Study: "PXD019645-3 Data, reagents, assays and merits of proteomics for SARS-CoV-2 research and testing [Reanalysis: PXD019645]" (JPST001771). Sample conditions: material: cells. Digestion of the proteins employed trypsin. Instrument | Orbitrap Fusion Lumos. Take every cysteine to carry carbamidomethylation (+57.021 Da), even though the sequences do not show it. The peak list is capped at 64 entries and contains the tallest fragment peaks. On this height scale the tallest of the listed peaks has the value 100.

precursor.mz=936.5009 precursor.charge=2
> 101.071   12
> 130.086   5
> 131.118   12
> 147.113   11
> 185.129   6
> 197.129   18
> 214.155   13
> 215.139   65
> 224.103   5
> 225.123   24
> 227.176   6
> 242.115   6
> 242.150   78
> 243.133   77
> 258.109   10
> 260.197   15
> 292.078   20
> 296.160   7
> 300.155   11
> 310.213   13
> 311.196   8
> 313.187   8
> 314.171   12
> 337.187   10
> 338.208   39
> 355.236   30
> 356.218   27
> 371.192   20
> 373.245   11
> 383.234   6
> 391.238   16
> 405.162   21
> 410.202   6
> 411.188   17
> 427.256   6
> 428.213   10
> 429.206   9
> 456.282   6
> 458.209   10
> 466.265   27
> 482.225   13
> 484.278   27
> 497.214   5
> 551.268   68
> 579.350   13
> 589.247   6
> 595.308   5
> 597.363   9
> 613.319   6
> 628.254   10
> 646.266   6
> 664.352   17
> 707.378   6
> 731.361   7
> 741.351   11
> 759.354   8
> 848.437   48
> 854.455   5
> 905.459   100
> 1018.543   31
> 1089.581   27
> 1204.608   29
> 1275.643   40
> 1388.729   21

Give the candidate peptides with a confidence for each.
1) ELLQLADALGPSICMLK (very high, 99%)

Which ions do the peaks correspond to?
y(1) at 147.113, y(2) at 260.197, y(3) at 391.238, y(4) at 551.268, y(5) at 664.352, y(7) at 848.437, y(8) at 905.459, y(9) at 1018.543, y(10) at 1089.581, y(11) at 1204.608, y(12) at 1275.643, y(13) at 1388.729, b(2) at 243.133, b(3) at 356.218, b(4) at 484.278, b(5) at 597.363, b(8) at 854.455, y(1)-NH3 at 130.086, b(2)-H2O at 225.123, b(3)-H2O at 338.208, b(4)-H2O at 466.265, b(5)-H2O at 579.350, a(2) at 215.139, a(4) at 456.282, LA internal at 185.129, LQ-CO internal at 214.155, GPS-H2O internal at 224.103, LL internal at 227.176, GPS internal at 242.115, LQ internal at 242.150, ADA internal at 258.109, CM internal at 292.078, LAD internal at 300.155, QLA internal at 313.187, LLQ internal at 355.236, LADA internal at 371.192, ICM internal at 405.162, QLAD internal at 428.213, PSIC internal at 458.209, PSICM internal at 589.247, Imm-Q at 101.071